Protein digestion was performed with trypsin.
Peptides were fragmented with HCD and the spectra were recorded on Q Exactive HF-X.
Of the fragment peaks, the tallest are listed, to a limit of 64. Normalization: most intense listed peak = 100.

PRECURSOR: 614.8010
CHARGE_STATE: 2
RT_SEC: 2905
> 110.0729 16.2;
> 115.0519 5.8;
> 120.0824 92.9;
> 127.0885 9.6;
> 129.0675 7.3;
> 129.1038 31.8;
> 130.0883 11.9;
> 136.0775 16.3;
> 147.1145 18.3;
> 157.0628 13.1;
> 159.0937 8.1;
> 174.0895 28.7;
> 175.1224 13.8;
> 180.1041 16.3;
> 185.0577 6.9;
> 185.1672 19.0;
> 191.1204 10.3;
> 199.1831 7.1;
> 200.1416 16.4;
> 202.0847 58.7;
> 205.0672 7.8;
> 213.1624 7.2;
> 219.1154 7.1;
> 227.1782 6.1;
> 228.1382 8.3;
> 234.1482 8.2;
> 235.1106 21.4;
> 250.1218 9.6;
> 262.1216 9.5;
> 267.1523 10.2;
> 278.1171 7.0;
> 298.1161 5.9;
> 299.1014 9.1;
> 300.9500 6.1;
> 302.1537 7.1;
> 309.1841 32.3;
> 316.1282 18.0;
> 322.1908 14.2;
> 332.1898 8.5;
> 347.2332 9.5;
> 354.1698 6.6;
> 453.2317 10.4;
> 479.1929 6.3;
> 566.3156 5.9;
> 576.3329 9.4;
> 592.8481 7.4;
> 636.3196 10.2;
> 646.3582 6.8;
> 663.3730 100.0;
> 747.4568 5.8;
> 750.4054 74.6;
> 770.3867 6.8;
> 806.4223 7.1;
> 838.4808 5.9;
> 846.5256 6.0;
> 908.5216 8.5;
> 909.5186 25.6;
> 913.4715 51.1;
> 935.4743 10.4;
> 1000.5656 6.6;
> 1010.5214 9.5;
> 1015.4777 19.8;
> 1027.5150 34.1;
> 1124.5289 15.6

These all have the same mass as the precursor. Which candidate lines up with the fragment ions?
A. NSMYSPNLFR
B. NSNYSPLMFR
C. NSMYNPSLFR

B, peptide NSNYSPLMFR. Matched b and y ions: 5 for A, 12 for B and 4 for C.

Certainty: 99%
Assigned peaks: 663.3730 y5; 120.0824 immonium F; 750.4054 y6; 202.0847 b2; 913.4715 y7; 1027.5150 y8; 174.0895 a2; 316.1282 b3; 136.0775 immonium Y; 322.1908 y2; 175.1224 y1; 453.2317 y3; 250.1218 int(NY-CO); 299.1014 b3-NH3; 332.1898 y5^2; 278.1171 int(NY); 185.0577 b2-NH3; 479.1929 b4; 298.1161 b3-H2O; 566.3156 y4